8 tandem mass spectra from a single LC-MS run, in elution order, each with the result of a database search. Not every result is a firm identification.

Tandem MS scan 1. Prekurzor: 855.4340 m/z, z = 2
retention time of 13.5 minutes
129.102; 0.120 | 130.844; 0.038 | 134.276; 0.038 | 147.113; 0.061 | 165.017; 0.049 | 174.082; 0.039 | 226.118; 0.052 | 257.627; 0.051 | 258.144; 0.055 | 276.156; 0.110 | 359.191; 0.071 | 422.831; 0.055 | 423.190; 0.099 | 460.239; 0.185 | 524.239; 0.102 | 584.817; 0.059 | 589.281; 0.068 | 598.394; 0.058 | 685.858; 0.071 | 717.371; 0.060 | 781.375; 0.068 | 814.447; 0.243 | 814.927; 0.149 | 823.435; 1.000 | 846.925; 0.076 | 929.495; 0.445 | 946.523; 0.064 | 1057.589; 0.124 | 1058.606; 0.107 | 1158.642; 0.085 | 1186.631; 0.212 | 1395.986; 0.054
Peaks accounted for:
147.113	y1
276.156	y2
423.190	y3
524.239	y4
781.375	y6
598.394	b6
929.495	b9
1057.589	b10
1186.631	b11
129.102	y1-H2O
258.144	y2-H2O
359.191	y3-CH4SO
460.239	y4-CH4SO
589.281	y5-CH4SO
584.817	b11-H2O^2
1158.642	a11
823.435	p-CH4SO^2
846.925	p-NH3^2
Possible sequences:
- LGGK(me3)LSSEDKETM(ox)EK	moderate

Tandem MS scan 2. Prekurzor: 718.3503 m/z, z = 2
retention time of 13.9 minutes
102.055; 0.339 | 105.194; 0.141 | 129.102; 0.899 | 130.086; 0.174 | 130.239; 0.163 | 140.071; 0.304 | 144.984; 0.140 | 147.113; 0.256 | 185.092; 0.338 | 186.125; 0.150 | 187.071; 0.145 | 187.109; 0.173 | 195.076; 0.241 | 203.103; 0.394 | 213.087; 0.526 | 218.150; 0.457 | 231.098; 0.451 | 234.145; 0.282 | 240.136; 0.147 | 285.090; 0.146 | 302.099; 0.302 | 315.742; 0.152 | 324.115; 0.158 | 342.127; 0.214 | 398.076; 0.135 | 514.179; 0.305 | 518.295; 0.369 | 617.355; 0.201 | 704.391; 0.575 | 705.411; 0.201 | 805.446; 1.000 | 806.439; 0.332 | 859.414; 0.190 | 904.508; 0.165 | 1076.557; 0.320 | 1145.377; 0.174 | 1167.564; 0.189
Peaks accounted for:
147.113	y1
218.150	y2
518.295	y4
617.355	y5
704.391	y6
805.446	y7
904.508	y8
1076.557	y10
231.098	b2
129.102	y1-H2O
130.086	y1-NH3
213.087	b2-H2O
342.127	b3-H2O
514.179	b5-H2O
102.055	a1
203.103	a2
187.071	internal EG
187.109	internal SV
302.099	internal EGD
Possible sequences:
- ETEGDVTSVKD(cam)AK	weak
- ETEGDVTSVK(cam)DAK	very weak

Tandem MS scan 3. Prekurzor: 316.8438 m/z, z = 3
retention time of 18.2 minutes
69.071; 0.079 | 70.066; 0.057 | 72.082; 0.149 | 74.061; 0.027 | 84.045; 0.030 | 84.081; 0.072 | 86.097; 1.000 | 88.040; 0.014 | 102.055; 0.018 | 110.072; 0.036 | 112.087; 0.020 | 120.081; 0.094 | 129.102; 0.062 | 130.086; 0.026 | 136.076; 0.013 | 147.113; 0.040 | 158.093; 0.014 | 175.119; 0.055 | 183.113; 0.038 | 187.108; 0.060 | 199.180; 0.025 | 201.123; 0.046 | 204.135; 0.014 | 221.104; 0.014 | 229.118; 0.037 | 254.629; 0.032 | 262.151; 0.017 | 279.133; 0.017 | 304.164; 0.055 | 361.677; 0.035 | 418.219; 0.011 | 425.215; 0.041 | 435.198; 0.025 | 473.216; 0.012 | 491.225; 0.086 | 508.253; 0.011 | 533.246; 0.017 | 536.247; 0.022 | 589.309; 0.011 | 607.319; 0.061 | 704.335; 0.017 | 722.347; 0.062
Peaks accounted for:
175.119	y1
607.319	y4
304.164	y4^2
722.347	y5
361.677	y5^2
418.219	y6^2
158.093	y1-NH3
589.309	y4-H2O
704.335	y5-H2O
199.180	a2
201.123	internal LD-CO
229.118	internal LD
86.097	immonium L/I
88.040	immonium D
112.087	immonium R-NH3
120.081	immonium F
Possible sequences:
- LLDD(cam)LFR	weak
- LLEFNQGK	very weak

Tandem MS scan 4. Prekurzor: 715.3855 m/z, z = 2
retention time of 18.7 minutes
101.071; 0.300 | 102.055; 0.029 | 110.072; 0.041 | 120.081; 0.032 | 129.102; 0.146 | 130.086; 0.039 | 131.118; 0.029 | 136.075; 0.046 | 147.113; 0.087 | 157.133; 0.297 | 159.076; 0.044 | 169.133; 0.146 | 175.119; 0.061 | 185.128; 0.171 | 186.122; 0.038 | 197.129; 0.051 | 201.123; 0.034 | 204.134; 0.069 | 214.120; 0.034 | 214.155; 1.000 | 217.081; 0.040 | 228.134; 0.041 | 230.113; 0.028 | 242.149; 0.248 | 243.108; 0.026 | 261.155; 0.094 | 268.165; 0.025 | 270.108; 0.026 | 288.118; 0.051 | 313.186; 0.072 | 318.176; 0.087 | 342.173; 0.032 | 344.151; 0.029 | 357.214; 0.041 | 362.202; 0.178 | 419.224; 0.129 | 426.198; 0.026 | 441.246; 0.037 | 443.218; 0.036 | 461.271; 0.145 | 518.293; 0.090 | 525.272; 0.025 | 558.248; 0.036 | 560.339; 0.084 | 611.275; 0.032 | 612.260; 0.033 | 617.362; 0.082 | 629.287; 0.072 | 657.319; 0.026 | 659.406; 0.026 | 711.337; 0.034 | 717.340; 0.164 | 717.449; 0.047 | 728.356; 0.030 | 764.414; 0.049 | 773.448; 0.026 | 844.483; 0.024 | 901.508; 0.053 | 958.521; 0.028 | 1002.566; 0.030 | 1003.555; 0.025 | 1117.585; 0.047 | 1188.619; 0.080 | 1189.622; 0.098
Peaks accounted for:
147.113	y1
204.134	y2
261.155	y3
362.202	y4
461.271	y5
560.339	y6
659.406	y7
773.448	y8
844.483	y9
901.508	y10
1117.585	y12
1188.619	y13
242.149	b2
313.186	b3
657.319	b7
129.102	y1-H2O
130.086	y1-NH3
186.122	y2-H2O
101.071	a1
214.155	a2
157.133	internal IA-CO
159.076	internal TG
185.128	internal IA
201.123	internal VT
214.120	internal NV
217.081	internal DT
230.113	internal TGA
243.108	internal GAN
270.108	internal ADT-H2O
288.118	internal ADT
357.214	internal VVTG
1189.622	y13 isotope
Possible sequences:
- (cam)-AIADTGANVVVTGGK	moderate

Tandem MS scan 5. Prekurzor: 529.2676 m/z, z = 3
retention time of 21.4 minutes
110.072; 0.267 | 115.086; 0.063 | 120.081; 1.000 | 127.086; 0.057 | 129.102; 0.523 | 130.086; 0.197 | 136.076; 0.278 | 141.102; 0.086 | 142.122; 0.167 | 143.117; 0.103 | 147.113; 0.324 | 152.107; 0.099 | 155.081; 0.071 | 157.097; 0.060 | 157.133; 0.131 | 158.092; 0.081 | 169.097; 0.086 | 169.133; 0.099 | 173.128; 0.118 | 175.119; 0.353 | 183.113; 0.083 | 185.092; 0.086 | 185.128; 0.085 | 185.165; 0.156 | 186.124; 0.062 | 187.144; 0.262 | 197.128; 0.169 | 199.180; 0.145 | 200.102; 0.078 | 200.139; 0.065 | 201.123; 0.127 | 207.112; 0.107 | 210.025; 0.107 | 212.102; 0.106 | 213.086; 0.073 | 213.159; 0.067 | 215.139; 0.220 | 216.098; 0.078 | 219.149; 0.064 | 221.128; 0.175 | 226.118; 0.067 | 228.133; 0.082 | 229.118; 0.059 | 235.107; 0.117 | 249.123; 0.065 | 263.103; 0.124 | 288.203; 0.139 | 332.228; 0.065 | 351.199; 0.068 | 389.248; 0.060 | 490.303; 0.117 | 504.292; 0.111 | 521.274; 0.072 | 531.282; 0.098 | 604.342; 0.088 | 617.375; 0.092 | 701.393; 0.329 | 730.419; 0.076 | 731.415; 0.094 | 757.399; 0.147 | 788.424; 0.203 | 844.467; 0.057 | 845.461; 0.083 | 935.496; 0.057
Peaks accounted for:
147.113	y1
332.228	y2
389.248	y3
490.303	y4
604.342	y5
701.393	y6
351.199	y6^2
788.424	y7
935.496	y8
215.139	b2
129.102	y1-H2O
130.086	y1-NH3
197.128	b2-H2O
187.144	a2
120.081	immonium F
Possible sequences:
- LTFDSSFSPNTGK(cam)K	strong

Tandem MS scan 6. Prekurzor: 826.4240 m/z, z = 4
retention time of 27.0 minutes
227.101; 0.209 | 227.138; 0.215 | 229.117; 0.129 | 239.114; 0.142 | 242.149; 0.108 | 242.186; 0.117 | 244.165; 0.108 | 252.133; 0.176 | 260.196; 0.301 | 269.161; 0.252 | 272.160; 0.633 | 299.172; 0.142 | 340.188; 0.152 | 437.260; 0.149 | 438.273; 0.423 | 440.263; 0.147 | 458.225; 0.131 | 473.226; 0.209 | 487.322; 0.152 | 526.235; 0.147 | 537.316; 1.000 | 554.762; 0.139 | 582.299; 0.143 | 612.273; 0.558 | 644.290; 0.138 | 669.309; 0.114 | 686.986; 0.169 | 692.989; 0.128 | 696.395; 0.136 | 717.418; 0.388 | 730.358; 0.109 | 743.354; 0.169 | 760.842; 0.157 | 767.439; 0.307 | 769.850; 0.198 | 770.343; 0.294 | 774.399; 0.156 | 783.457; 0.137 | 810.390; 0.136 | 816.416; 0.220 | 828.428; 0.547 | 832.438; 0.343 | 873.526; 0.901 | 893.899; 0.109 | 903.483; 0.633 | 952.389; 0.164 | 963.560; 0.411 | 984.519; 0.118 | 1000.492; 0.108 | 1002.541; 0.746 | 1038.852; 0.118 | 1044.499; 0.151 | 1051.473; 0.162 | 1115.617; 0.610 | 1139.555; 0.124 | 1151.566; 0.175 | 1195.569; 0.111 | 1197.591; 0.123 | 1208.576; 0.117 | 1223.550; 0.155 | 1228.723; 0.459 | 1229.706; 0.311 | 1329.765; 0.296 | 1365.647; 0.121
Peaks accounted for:
260.196	y2
487.322	y4
244.165	y4^2
717.418	y6
832.438	y7
903.483	y8
1002.541	y9
1115.617	y10
1228.723	y11
1329.765	y12
272.160	b3
473.226	b8^2
554.762	b9^2
1223.550	b10
612.273	b10^2
769.850	b13^2
242.186	y2-H2O
984.519	y9-H2O
760.842	b13-H2O^2
299.172	internal LGQ
458.225	internal TENL
Possible sequences:
- TAVIDH(cam)HNYDISDLGQHTLIVADTENLLK	very weak
- TAVIDHH(cam)NYDISDLGQHTLIVADTENLLK	very weak
- TAVID(cam)HHNYDISDLGQHTLIVADTENLLK	very weak

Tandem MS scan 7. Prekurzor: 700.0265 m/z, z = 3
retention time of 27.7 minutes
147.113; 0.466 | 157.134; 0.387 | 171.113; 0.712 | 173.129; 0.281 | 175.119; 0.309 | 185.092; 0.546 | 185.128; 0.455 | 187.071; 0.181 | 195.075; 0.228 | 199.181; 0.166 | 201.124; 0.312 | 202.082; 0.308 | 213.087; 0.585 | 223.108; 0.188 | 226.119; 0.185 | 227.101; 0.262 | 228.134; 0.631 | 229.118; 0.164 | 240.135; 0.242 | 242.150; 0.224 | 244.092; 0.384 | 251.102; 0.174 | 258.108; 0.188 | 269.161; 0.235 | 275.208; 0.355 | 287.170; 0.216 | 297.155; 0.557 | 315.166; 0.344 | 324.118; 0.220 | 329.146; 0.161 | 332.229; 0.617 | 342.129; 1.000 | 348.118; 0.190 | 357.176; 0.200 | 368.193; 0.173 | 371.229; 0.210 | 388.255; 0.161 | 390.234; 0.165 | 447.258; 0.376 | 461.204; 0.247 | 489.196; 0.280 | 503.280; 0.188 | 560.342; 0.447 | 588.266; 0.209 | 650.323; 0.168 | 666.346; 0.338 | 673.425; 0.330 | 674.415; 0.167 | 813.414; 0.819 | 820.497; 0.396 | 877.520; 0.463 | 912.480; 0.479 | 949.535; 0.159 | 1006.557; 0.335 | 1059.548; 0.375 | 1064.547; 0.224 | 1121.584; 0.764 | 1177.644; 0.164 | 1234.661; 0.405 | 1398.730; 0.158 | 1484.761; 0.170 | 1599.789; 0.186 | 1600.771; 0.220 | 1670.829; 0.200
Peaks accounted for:
147.113	y1
275.208	y2
447.258	y3
560.342	y4
673.425	y5
820.497	y6
877.520	y7
1006.557	y8
1121.584	y9
1234.661	y10
1484.761	y12
1599.789	y13
1670.829	y14
171.113	b2
228.134	b3
315.166	b4
297.155	b4-H2O
287.170	a4
202.082	internal GGS
Possible sequences:
- LGGSLADSYLDEGFLLD(cam)KK	weak
- LGGSLADSYLDEGFLLDK(cam)K	very weak

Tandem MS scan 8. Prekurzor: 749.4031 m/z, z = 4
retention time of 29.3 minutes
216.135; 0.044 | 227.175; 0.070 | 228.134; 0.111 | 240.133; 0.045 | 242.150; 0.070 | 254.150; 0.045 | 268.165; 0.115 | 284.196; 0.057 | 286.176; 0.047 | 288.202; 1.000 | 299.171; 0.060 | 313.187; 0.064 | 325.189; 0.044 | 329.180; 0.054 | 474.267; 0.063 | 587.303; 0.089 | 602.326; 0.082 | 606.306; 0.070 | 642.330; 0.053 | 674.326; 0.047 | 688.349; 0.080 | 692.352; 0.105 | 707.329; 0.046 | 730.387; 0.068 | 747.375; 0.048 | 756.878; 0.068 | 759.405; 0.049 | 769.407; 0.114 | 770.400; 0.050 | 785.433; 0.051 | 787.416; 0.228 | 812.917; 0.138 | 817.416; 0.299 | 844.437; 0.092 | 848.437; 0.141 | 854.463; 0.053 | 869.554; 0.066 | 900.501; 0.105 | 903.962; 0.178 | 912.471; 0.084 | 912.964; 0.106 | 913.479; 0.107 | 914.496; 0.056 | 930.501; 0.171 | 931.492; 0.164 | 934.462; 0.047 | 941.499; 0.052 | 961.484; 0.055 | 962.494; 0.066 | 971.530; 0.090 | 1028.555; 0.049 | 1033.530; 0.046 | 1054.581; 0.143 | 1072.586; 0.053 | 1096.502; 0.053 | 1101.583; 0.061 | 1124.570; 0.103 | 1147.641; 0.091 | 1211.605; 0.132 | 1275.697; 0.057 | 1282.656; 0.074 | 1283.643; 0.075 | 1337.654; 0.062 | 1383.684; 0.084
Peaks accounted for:
288.202	y2
474.267	y4
602.326	y5
730.387	y6
817.416	y7
930.501	y8
1124.570	y9
1211.605	y10
606.306	y10^2
1282.656	y11
1383.684	y12
692.352	y12^2
812.917	y14^2
848.437	y15^2
912.471	y16^2
587.303	b5
688.349	b6
787.416	b7
900.501	b8
971.530	b9
1072.586	b10
913.479	y8-NH3
747.375	y13-H2O^2
903.962	y16-NH3^2
769.407	b7-H2O
770.400	b7-NH3
1054.581	b10-H2O
216.135	internal SK
228.134	internal VQ
242.150	internal LQ
268.165	internal LAT-H2O
284.196	internal VLA
286.176	internal LAT
299.171	internal VQA
313.187	internal QAL
329.180	internal TVQ
Possible sequences:
- LSKEETVLATVQALQTASH(cam)LSQQADLR	strong

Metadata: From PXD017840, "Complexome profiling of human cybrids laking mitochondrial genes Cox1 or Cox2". Sample: Homo sapiens. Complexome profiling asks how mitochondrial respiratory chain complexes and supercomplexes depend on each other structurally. Recorded for this sample: run type: fraction series; strain: 143B osteosarcoma-derived cybrid; genotype: lacking mitochondrial MT-CO1 (Cox1); extract: blue-native gel slice, in-gel tryptic digest; fraction: 36. The protease here was trypsin. Instrument: Q Exactive (fragmentation by HCD).